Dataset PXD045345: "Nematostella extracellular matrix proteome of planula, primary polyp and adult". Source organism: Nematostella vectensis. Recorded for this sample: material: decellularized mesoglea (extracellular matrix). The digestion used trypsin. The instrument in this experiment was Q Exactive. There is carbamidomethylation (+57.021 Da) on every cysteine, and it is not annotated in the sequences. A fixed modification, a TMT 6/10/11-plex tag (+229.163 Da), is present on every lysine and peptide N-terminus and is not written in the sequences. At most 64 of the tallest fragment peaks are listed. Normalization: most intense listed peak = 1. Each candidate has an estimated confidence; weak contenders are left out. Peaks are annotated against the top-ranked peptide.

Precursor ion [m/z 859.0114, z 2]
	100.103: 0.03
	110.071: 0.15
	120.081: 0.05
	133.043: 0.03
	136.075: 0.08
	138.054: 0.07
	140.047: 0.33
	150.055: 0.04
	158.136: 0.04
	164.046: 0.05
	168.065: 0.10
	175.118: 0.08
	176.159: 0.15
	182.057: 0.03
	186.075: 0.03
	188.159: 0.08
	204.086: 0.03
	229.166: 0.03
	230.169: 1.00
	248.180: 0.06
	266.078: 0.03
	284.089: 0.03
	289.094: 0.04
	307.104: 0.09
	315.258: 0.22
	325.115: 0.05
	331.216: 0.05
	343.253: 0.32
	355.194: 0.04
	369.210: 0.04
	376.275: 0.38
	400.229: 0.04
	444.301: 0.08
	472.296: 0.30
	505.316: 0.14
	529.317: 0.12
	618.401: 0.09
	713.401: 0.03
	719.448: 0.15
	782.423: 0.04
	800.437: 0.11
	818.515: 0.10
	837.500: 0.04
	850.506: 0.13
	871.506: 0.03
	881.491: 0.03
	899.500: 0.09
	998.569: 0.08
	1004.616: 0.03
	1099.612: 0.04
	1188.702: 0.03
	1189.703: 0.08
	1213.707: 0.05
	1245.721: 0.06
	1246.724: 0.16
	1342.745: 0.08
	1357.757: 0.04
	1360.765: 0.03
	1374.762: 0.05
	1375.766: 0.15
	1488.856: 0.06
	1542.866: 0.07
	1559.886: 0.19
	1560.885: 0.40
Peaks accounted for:
230.17: whole tag
315.26: a1+
343.25: b1+
376.28: y1+
444.30: a2+
472.30: b2+
505.32: y2+
529.32: b3+
618.40: y3+
713.40: b5+
719.45: y4+
782.42: b6-H2O+
800.44: b6+
818.52: y5+
871.51: a7+
881.49: b7-H2O+
899.50: b7+
998.57: b8+
1004.62: y7+
1099.61: b9+
1188.70: y9+
1245.72: y10+
1374.76: y11+
Best hit: IEGPSSVVTLEK (confidence 99%)
Monoisotopic mass: 1716.0075 Da; Precursor error: +0.4 ppm; Share of listed intensity explained: 51%; Bonds covered: 10 of 11; Protein match: Calx-beta domain-containing protein (NEMVEDRAFT_v1g107201, A7S789); Location: 145-156; Measured neutral mass: 1716.008 Da